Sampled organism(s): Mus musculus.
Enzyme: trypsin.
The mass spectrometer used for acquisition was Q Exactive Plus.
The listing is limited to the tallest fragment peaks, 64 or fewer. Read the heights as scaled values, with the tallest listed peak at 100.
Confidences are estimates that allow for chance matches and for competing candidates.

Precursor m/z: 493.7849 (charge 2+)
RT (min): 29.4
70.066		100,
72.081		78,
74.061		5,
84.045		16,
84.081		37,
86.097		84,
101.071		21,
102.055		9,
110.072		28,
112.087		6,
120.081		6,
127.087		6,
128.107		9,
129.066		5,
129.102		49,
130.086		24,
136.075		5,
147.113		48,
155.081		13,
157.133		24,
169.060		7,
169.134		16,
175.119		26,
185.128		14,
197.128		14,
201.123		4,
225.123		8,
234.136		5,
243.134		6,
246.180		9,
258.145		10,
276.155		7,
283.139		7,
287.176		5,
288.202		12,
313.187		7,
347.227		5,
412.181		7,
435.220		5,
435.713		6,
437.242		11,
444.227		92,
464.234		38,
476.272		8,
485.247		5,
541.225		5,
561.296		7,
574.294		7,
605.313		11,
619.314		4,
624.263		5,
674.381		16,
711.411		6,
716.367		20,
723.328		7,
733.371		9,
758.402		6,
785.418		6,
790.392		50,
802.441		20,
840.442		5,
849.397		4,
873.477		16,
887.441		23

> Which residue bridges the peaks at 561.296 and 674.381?
Gap of 113.085 observed, consistent with residue mass 113.084 for leucine or isoleucine (L/I).

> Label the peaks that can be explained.
147.11 y1 +K, 276.16 y2 +E, 561.30 y4 +RE, 674.38 y5 +I, 802.44 y6 +Q, 873.48 y7 +A, 437.24 y7(2+), 185.13 b2 +LA, 313.19 b3 +Q, 711.41 b6 +IRE, 129.10 y1-H2O, 130.09 y1-NH3, 258.15 y2-H2O, 785.42 y6-NH3, 157.13 a2, 84.05 Imm-E-H2O, 84.08 Imm-K-NH3, 86.10 Imm-L/I, 101.07 Imm-Q, 102.06 Imm-E, 112.09 Imm-R-NH3

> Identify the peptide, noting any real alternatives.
{"LAQIREEK": "99%"}

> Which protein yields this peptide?
Cytoplasmic dynein 1 intermediate chain 2 (Dync1i2, O88487), residues 18 to 25 (shared; other genes: 1).